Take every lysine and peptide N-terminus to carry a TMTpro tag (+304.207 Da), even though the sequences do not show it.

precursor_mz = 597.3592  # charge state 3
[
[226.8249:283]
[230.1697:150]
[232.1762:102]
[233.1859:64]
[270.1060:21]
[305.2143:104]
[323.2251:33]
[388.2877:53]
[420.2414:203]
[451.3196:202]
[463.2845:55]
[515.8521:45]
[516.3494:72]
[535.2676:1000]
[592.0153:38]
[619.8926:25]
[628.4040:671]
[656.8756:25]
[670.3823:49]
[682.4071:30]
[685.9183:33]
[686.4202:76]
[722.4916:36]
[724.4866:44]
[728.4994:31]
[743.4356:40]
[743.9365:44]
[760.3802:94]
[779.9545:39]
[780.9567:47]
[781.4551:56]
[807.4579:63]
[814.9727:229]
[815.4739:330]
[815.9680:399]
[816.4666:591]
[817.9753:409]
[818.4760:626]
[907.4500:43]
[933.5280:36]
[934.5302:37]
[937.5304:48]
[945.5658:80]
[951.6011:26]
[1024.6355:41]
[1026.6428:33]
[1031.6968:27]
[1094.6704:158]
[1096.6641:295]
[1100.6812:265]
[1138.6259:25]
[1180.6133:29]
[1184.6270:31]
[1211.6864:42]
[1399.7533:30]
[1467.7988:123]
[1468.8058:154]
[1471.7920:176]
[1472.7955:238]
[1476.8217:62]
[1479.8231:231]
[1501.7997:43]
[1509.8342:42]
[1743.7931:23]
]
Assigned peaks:
whole tag 305.2143
b1 420.2414
y1 451.3196
y3++ 515.8521
b2 535.2676
y5-NH3++ 619.8926
y5++ 628.4040
b6++ 670.3823
y6++ 685.9183
b4 760.3802
b5 907.4500
Putative IDs: {"DDPQFKK": "confident"}
Molecular formula: C63[13C]21H135N13[15N]6O22; Calculated mass: 1789.0556 Da; Error: +0.1 ppm; Cleavages seen: 5 of 6; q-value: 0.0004; Order not shown by the fragments: P3-Q4

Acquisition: Protease for the digest: trypsin. Mass spectrometer: Orbitrap Fusion Lumos.